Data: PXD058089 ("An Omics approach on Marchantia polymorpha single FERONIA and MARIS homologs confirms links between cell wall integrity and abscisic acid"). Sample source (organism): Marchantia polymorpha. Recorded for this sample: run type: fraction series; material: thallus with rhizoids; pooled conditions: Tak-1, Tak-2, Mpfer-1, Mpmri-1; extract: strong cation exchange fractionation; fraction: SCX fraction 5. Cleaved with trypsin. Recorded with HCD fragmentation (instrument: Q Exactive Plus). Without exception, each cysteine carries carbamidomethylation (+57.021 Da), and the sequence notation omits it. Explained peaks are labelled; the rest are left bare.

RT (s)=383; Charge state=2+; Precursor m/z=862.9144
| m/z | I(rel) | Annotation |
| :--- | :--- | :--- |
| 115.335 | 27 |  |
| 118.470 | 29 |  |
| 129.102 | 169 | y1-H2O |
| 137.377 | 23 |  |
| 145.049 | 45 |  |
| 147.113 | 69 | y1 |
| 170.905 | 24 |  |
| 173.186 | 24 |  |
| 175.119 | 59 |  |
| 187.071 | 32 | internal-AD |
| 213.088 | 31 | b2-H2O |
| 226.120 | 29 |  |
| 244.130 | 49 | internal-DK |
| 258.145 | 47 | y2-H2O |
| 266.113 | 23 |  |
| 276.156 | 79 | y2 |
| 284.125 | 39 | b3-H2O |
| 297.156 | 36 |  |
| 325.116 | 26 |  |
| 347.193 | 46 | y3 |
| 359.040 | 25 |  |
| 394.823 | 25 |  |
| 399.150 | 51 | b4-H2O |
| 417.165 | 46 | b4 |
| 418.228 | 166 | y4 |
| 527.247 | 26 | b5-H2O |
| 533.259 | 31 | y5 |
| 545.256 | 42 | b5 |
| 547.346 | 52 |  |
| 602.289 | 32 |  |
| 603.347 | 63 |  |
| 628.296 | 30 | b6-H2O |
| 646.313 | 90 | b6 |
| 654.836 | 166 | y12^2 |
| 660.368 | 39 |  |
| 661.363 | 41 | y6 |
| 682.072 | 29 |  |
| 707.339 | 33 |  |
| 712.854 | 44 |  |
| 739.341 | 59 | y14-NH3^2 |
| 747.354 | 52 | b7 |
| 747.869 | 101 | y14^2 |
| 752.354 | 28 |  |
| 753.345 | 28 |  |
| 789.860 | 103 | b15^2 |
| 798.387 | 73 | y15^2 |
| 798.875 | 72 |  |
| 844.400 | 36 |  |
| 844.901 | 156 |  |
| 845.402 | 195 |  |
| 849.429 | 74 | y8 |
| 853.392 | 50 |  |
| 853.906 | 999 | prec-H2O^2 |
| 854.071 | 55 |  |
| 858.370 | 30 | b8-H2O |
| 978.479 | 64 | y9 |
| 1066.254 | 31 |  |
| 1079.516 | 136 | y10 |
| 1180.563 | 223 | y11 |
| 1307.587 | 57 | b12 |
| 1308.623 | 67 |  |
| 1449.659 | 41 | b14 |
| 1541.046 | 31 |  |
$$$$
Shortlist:
1) ETADKTTETSKDAAEK - very strong, 99%
Explained intensity: 69%
Protein's organism: Marchantia polymorpha
Measured neutral mass: 1723.814 Da